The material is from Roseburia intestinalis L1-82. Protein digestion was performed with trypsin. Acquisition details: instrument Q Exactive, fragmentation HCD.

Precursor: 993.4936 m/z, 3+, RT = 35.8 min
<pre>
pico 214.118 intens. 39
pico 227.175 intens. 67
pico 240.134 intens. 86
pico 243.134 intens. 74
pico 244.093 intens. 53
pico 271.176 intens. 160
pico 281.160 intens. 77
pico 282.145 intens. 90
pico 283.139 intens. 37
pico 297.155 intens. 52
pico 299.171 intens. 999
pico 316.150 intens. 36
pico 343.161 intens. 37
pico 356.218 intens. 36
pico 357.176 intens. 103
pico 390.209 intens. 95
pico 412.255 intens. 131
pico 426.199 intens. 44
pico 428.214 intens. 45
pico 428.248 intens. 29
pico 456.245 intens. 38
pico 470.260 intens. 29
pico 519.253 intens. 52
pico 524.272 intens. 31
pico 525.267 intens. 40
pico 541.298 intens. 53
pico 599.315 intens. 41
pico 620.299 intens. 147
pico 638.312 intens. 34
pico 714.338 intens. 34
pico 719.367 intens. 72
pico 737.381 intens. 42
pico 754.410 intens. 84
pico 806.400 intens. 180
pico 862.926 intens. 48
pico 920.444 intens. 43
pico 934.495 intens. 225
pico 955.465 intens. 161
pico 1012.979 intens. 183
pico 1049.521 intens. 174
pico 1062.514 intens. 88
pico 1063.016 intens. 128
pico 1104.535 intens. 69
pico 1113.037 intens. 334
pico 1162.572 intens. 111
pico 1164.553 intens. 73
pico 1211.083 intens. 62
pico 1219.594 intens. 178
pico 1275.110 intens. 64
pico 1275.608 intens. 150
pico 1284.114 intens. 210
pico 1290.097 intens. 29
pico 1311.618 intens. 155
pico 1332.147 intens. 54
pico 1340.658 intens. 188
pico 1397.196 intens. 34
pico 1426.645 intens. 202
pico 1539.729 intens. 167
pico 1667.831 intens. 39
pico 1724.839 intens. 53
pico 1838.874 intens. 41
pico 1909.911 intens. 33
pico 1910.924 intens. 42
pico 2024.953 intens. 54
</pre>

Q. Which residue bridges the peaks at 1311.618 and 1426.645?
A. gap=115.027; residue=aspartate (D); residue mass=115.027

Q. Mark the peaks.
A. NV internal = 214.118; LL internal = 227.175; LE internal = 243.134; EN internal = 244.093; a3 = 271.176; b3-H2O = 281.160; b3-NH3 = 282.145; b3 = 299.171; TVD internal = 316.150; ENV internal = 343.161; LLE internal = 356.218; LEN internal = 357.176; y3 = 390.209; b4 = 412.255; LENV internal = 456.245; LLEN internal = 470.260; y4 = 519.253; b5-NH3 = 524.272; y9 2+ = 525.267; b5 = 541.298; y5 = 620.299; b6-NH3 = 638.312; y6 = 719.367; b7-NH3 = 737.381; b7 = 754.410; y7 = 806.400; y15 2+ = 862.926; y8 = 934.495; y17 2+ = 955.465; y18 2+ = 1012.979; y9 = 1049.521; y19 2+ = 1062.514; y19 2+ iso1 = 1063.016; y20 2+ = 1113.037; y21 2+ = 1162.572; y10 = 1164.553; y22-NH3 2+ = 1211.083; y22 2+ = 1219.594; y23-H2O 2+ = 1275.110; y23-NH3 2+ = 1275.608; y23 2+ = 1284.114; y11 = 1311.618; y24-NH3 2+ = 1332.147; y24 2+ = 1340.658; y25 2+ = 1397.196; y12 = 1426.645; y13 = 1539.729; y15 = 1724.839; y16 = 1838.874; y17 = 1909.911; y17 iso1 = 1910.924; y18 = 2024.953

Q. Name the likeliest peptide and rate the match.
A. NALLENVTVDANGKIDFDDKSVTENTR (prob. 99%)

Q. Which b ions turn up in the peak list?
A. b3, b4, b5 and b7.

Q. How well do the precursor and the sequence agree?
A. The calculated value is m/z 993.4949, and the resulting error is -1.3 ppm.

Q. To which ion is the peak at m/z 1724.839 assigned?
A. Assignment for m/z 1724.839: y15, i.e. the last 15 residues (GKIDFDDKSVTENTR), charge 1+.